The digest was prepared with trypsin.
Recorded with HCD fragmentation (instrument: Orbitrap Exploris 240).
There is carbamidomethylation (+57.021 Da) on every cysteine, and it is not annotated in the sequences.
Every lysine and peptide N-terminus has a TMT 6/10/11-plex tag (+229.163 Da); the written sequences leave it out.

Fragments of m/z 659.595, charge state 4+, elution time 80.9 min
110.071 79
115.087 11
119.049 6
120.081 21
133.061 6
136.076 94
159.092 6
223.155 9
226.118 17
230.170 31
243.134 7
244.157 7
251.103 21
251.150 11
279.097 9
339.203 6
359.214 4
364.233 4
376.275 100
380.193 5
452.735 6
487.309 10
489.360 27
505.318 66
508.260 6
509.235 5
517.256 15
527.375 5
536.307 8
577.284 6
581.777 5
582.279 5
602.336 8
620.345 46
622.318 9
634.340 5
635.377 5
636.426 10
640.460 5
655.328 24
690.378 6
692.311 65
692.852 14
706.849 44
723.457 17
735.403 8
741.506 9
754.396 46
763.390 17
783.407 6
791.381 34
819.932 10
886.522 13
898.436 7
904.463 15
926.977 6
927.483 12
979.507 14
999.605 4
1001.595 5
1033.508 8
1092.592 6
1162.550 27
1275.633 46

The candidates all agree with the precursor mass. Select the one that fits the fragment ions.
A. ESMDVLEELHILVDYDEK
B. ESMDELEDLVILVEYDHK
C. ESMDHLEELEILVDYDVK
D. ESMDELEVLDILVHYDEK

Answer A: ESMDVLEELHILVDYDEK. In terms of matched b and y ions, the counts are 17 for A, 4 for B, 4 for C and 10 for D.

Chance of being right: 0.99
Fragment ions: 110.07 Imm-H, 136.08 Imm-Y, 223.16 int. LH-28, 230.17 intact tag, 243.13 int. LE, 244.16 y2-18^2+, 251.10 int. DY-28, 251.15 int. LH, 279.10 int. DY, 359.21 b1, 364.23 int. LHI, 376.28 y1, 380.19 int. ELH, 487.31 y2-18, 505.32 y2, 509.24 int. EELH, 577.28 b3, 602.34 y3-18, 620.35 y3, 692.31 b4, 706.85 b10^2+, 763.39 b11^2+, 783.41 y4, 791.38 b5, 819.93 b12^2+, 898.44 y5, 904.46 b6, 926.98 b14^2+, 927.48 b14^2+ iso1, 1033.51 b7, 1162.55 b8, 1275.63 b9